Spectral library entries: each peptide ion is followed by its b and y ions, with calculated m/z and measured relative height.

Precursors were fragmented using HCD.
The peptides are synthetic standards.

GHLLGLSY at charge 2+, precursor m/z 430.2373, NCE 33
182.081|100 <y1>
195.088|43 <b2>
269.113|42 <y2>
308.172|47 <b3>
421.256|9 <b4>
478.277|43 <b5>
591.361|26 <b6>
678.393|8 <b7>

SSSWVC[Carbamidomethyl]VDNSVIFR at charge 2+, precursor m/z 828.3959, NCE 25
175.071|1 <b2>
175.119|6 <y1>
262.103|2 <b3>
322.187|13 <y2>
435.271|12 <y3>
448.183|15 <b4>
534.340|4 <y4>
547.251|15 <b5>
555.274|4 <y9++>
604.808|4 <y10++>
621.372|4 <y5>
697.848|7 <y11++>
707.282|4 <b6>
735.415|10 <y6>
741.364|3 <y12++>
806.350|3 <b7>
850.442|33 <y7>
949.510|25 <y8>
1109.541|100 <y9>
1208.609|37 <y10>
1334.604|1 <b12>
1394.688|3 <y11>
1481.721|1 <y12>

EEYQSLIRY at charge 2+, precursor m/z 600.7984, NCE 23
182.081|17 <y1>
259.092|34 <b2>
338.182|57 <y2>
390.224|8 <y6++>
422.156|8 <b3>
451.266|36 <y3>
471.756|34 <y7++>
550.214|4 <b4>
564.350|30 <y4>
637.246|3 <b5>
651.382|100 <y5>
750.330|13 <b6>
779.441|39 <y6>
863.415|5 <b7>
942.504|53 <y7>

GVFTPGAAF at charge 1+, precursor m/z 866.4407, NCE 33
157.097|5 <b2>
166.086|4 <y1>
237.123|5 <y2>
304.166|17 <b3>
308.160|3 <y3>
365.182|3 <y4>
405.213|10 <b4>
462.235|100 <y5>
563.282|11 <y6>
630.325|2 <b7>
701.362|2 <b8>

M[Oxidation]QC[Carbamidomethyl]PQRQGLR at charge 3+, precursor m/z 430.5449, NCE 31
175.119|10 <y1>
276.101|4 <b2>
315.196|7 <y5++>
345.224|5 <y3>
379.225|7 <y6++>
427.751|100 <y7++>
436.132|2 <b3>
473.283|6 <y4>
507.767|64 <y8++>
571.796|22 <y9++>

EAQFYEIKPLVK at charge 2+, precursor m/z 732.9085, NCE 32
147.113|23 <y1>
201.087|7 <b2>
246.181|17 <y2>
329.146|45 <b3>
359.265|3 <y3>
413.773|1 <y7++>
456.318|100 <y4>
476.214|10 <b4>
495.305|7 <y8++>
568.839|8 <y9++>
584.413|31 <y5>
632.869|6 <y10++>
639.277|4 <b5>
668.387|5 <y11++>
697.497|27 <y6>
768.320|6 <b6>
826.540|37 <y7>
881.404|2 <b7>
989.603|55 <y8>
1136.671|33 <y9>
1219.636|1 <b10>
1264.730|3 <y10>

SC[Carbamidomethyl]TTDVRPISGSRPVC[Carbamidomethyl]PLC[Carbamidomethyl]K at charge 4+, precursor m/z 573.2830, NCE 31
147.113|9 <y1>
248.070|18 <b2>
307.143|11 <y2>
349.118|2 <b3>
517.280|4 <y4>
542.957|2 <y14+++>
575.980|55 <y15+++>
587.297|1 <y10++>
614.322|14 <y16+++>
630.813|3 <y11++>
648.005|34 <y17+++>
677.311|1 <y5>
681.687|100 <y18+++>
687.355|1 <y12++>
735.031|5 <y19+++>
735.881|6 <y13++>
863.466|1 <y15++>
873.432|2 <y7>

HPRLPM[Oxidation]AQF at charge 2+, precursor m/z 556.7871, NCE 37
166.086|57 <y1>
235.119|35 <b2>
252.656|4 <b4++>
294.145|13 <y2>
301.182|24 <b5++>
374.700|80 <b6++>
391.220|15 <b3>
410.218|33 <b7++>
474.248|30 <b8++>
504.304|22 <b4>
601.357|4 <b5>
609.270|9 <y5>
722.354|7 <y6>
748.392|24 <b6>
819.429|39 <b7>
878.455|9 <y7>
947.488|9 <b8>
975.508|100 <y8>

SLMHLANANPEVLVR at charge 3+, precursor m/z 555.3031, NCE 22
175.119|1 <y1>
201.123|4 <b2>
274.187|2 <y2>
356.721|100 <y6++>
384.197|5 <b7++>
387.271|8 <y3>
413.743|6 <y7++>
419.716|10 <b8++>
469.223|2 <b4>
476.737|19 <b9++>
486.340|16 <y4>
525.263|2 <b10++>
582.307|1 <b5>
589.785|4 <b11++>
615.382|15 <y5>
639.319|2 <b12++>
653.344|6 <b6>
712.435|86 <y6>
732.393|3 <y13++>
767.387|13 <b7>
826.478|5 <y7>
838.424|29 <b8>
952.467|37 <b9>

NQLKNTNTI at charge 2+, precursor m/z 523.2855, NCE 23
132.102|18 <y1>
233.150|45 <y2>
243.109|91 <b2>
347.193|4 <y3>
350.193|1 <b6++>
356.193|27 <b3>
407.214|19 <b7++>
448.240|2 <y4>
457.738|100 <b8++>
466.264|8 <y8++>
484.288|3 <b4>
562.283|4 <y5>
598.331|4 <b5>
690.378|40 <y6>
699.378|12 <b6>
803.462|94 <y7>
813.421|47 <b7>
914.469|20 <b8>

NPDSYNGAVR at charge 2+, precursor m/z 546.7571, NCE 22
175.119|10 <y1>
212.103|21 <b2>
274.187|8 <y2>
327.130|5 <b3>
345.224|5 <y3>
402.246|18 <y4>
414.162|8 <b4>
441.209|5 <y8++>
489.736|100 <y9++>
516.289|31 <y5>
679.352|18 <y6>
766.384|28 <y7>
881.411|21 <y8>

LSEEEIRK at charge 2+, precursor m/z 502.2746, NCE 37
147.113|11 <y1>
201.123|20 <b2>
303.214|8 <y2>
337.695|2 <y5++>
402.217|6 <y6++>
416.298|25 <y3>
445.733|23 <y7++>
545.341|22 <y4>
674.383|42 <y5>
803.426|55 <y6>
890.458|100 <y7>

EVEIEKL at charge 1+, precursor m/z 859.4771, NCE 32
229.118|40 <b2>
260.197|46 <y2>
358.161|100 <b3>
389.239|26 <y3>
471.245|17 <b4>
502.324|10 <y4>
631.366|5 <y5>

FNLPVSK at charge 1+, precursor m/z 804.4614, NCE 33
147.113|2 <y1>
234.145|34 <y2>
262.119|49 <b2>
333.213|5 <y3>
375.203|12 <b3>
430.266|100 <y4>
472.255|5 <b4>
543.350|16 <y5>
571.324|4 <b5>
657.393|2 <y6>
658.356|2 <b6>